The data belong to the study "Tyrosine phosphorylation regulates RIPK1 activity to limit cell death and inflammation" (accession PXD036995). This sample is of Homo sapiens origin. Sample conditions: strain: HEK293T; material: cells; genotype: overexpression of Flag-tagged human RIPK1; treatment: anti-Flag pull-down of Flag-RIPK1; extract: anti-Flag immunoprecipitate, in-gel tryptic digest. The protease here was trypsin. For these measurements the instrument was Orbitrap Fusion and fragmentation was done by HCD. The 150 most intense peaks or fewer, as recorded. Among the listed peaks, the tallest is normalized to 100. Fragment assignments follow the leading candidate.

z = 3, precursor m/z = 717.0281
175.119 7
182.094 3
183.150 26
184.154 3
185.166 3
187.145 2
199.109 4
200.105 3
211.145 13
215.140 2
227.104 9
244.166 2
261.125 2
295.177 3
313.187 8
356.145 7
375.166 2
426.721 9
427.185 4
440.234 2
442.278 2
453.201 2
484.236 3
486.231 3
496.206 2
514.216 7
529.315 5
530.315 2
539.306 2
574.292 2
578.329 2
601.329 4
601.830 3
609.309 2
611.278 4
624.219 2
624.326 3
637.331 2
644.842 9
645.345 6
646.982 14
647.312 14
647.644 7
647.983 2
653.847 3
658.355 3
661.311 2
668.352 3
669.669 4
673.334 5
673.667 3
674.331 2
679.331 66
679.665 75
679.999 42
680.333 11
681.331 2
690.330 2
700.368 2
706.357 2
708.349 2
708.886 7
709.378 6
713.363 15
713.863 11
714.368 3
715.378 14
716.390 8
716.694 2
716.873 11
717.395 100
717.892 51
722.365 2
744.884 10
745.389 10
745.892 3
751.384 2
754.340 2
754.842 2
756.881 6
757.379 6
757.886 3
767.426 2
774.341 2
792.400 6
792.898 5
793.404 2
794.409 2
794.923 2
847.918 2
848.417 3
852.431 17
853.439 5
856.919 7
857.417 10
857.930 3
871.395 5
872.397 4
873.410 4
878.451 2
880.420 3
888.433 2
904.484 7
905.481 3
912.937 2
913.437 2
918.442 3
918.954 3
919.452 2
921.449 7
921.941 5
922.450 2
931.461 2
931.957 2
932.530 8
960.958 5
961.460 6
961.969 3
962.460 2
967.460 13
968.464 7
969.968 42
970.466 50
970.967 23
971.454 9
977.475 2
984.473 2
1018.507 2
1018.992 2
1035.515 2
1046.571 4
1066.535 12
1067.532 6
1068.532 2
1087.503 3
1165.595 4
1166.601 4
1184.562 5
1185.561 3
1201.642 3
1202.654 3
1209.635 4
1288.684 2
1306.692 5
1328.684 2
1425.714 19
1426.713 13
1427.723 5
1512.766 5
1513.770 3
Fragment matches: y_1 at 175.119, a_2 at 183.150, a_2 13C at 184.154, internal-PE-CO at 199.109, b_2 at 211.145, internal-PE at 227.104, internal-PY at 261.125, internal-PEE at 356.145, y_8++ at 426.721, internal-PEEA at 427.185, y_4 at 442.278, internal-PPEE at 453.201, y_9++ at 484.236, internal-PEEAS at 514.216, y_5 at 529.315, y_5 13C at 530.315, y_11-H2O++ at 574.292, b_6 at 637.331, y_18+++ at 646.982, y_18+++ 13C at 647.312, y_18+++ 13C2 at 647.644, y_18+++ 13C3 at 647.983, y_6 at 658.355, y_19+++ at 679.331, y_19+++ 13C at 679.665, y_19+++ 13C2 at 679.999, y_19+++ 13C3 at 680.333, b_7-H2O at 706.357, y_13++ at 713.363, y_13++ 13C at 713.863, y_13++ 13C2 at 714.368, y_7 at 715.378, y_14++ at 756.881, y_14++ 13C at 757.379, y_14++ 13C2 at 757.886, y_15++ at 792.400, y_15++ 13C at 792.898, y_15++ 13C2 at 793.404, y_16-H2O++ at 847.918, y_16-NH3++ at 848.417, y_8 at 852.431, y_8 13C at 853.439, y_16++ at 856.919, y_16++ 13C at 857.417, y_17-NH3++ at 912.937, y_17-NH3++ 13C at 913.437, y_17++ at 921.449, y_18-H2O++ at 960.958, y_18-H2O++ 13C at 961.460, y_18-H2O++ 13C2 at 961.969, y_9 at 967.460, y_9 13C at 968.464, y_18++ at 969.968, y_18++ 13C at 970.466, y_18++ 13C2 at 970.967, b_9 at 984.473, y_19++ at 1018.507, y_10 at 1066.535, y_10 13C at 1067.532, y_10 13C2 at 1068.532, y_11 at 1165.595, y_11 13C at 1166.601, y_12 at 1328.684, y_13 at 1425.714, y_13 13C at 1426.713, y_13 13C2 at 1427.723, y_14 at 1512.766, y_14 13C at 1513.770
Possible sequences:
* LPPEEASPYVVDHGESGPLR, probability 99%
Modified residues: none | Formula: C95H145N25O32 | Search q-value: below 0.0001 | Neutral mass: 2148.062 Da | Order not shown by the fragments: G17-L19